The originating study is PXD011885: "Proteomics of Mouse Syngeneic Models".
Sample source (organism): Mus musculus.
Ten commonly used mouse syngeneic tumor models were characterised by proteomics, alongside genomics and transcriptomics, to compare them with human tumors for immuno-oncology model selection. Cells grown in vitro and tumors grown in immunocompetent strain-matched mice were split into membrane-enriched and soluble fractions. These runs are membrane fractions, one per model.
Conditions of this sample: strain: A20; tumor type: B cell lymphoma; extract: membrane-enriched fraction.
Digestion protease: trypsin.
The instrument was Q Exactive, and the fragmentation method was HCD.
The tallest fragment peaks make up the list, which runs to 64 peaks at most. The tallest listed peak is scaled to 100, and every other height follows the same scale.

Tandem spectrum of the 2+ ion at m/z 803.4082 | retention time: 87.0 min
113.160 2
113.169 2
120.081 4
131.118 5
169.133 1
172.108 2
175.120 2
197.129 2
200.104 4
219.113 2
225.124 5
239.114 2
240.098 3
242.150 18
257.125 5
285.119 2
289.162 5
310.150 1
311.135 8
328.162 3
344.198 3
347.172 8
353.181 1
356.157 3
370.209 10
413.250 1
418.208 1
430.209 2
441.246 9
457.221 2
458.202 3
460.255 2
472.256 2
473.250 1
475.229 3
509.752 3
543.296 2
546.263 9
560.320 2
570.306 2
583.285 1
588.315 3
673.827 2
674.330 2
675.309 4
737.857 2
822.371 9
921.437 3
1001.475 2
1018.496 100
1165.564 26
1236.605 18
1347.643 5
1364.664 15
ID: IQQAFPVFEGAEGGR
Reliability: near certain, 98%
Modifications: none | Elemental formula: C72H108N20O22 | Mass error: +4.4 ppm | Explained intensity: 88% | Bonds covered: 11 of 14 | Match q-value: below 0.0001 | Order not fixed by the main ion series: I1-Q2, G10-A11
Fragment assignments: y1 (175.120) | y3 (289.162) | y4 (418.208) | y6 (546.263) | y7 (675.309) | y8 (822.371) | y9 (921.437) | y10 (1018.496) | y10++ (509.752) | y11 (1165.564) | y11++ (583.285) | y12 (1236.605) | y13 (1364.664) | b2 (242.150) | b3 (370.209) | b4 (441.246) | b5 (588.315) | y10-NH3 (1001.475) | y13-NH3 (1347.643) | y13-H2O++ (673.827) | y14-H2O++ (737.857) | b2-NH3 (225.124) | b3-NH3 (353.181) | b5-H2O (570.306) | a4 (413.250) | a5 (560.320) | internal PV-CO (169.133) | internal QA-CO (172.108) | internal PV (197.129) | internal QA (200.104) | internal AF (219.113) | internal QQ (257.125) | internal QQA (328.162) | internal FPV (344.198) | internal QAF (347.172) | internal QQAF (475.229) | immonium F (120.081) | y13-H2O++ isotope (674.330)